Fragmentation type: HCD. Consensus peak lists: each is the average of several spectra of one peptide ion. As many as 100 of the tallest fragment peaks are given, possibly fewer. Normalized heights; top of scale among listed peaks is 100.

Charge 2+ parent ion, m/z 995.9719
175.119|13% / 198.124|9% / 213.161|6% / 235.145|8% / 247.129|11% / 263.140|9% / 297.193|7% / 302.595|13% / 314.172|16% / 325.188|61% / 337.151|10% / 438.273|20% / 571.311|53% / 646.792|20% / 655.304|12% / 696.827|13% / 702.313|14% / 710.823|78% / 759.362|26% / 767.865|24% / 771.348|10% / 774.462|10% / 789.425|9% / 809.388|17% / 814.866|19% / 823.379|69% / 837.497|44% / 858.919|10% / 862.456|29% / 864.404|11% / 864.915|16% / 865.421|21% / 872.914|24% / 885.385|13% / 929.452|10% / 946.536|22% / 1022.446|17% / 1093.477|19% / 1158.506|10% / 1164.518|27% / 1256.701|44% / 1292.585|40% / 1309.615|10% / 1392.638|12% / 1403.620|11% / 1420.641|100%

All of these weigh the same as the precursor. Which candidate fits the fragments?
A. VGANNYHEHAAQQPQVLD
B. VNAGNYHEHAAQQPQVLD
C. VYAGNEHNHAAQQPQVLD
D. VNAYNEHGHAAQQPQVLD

C (VYAGNEHNHAAQQPQVLD). Matched b and y ions: 14 for A, 14 for B, 16 for C and 14 for D.

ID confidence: confident
Peak labels:
213.161 int(VL)
235.145 a2
247.129 y2
263.140 b2
325.188 int(PQV)
438.273 int(PQVL)
571.311 y5
646.792 b12(2+)
702.313 b13-NH3(2+)
710.823 b13(2+)
771.348 b7
814.866 b15-NH3(2+)
823.379 b15(2+)
864.404 b16-NH3(2+)
864.915 y16(2+)
865.421 y16(2+) iso1
872.914 b16(2+)
885.385 b8
929.452 b17(2+)
1022.446 b9
1093.477 b10
1164.518 b11
1292.585 b12
1392.638 a13
1403.620 b13-NH3
1420.641 b13